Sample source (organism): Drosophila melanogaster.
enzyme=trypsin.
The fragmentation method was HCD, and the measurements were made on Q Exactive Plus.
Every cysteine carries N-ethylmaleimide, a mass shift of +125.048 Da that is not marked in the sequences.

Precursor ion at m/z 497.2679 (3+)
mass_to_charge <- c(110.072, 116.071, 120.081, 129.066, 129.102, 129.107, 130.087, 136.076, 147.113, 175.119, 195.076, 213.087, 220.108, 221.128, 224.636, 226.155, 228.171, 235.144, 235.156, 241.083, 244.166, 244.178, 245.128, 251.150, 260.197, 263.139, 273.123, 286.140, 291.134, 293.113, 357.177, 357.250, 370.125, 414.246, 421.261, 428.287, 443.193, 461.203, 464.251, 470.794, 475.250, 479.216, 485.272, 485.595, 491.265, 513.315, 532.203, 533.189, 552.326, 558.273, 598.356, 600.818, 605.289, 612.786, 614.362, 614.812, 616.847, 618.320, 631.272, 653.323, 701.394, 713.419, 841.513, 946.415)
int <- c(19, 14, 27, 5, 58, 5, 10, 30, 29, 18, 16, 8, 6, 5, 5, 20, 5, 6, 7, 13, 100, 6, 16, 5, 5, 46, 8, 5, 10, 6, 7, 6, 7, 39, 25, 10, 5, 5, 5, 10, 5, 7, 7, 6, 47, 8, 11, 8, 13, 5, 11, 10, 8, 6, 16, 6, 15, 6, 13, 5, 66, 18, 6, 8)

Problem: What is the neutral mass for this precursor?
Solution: The neutral mass is 1488.782 Da, from (m/z − 1.00728) × 3.

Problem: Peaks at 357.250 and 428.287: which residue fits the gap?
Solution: The spacing comes out at 71.037. That corresponds to alanine (A), residue mass 71.037.

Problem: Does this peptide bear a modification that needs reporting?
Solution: The answer is no.

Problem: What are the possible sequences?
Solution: QEEYVKGEVAIPK
Posterior probability: 0.99

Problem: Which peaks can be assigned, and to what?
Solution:
y1 147.113
y2 244.166
y3 357.250
y4 428.287
y7 713.419
y8 841.513
y8 2+ 421.261
y9 2+ 470.794
y10 2+ 552.326
y11 2+ 616.847
y1-H2O 129.102
y1-NH3 130.087
y2-H2O 226.155
b2-NH3 241.083
b3-NH3 370.125
b4-H2O 532.203
b4-NH3 533.189
b5-H2O 631.272
b8-NH3 946.415
b10-H2O 2+ 558.273
b11-H2O 2+ 614.812
prec-H2O 3+ 491.265
internal VK 228.171
internal YV-CO 235.144
internal YV 263.139
internal GEV 286.140
internal EY 293.113
internal GEVA 357.177
immonium Y 136.076

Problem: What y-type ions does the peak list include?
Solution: y1, y2, y3, y4, y7, y8, y9, y10 and y11.

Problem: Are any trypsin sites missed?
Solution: No cut occurred after K6, so the count is 1.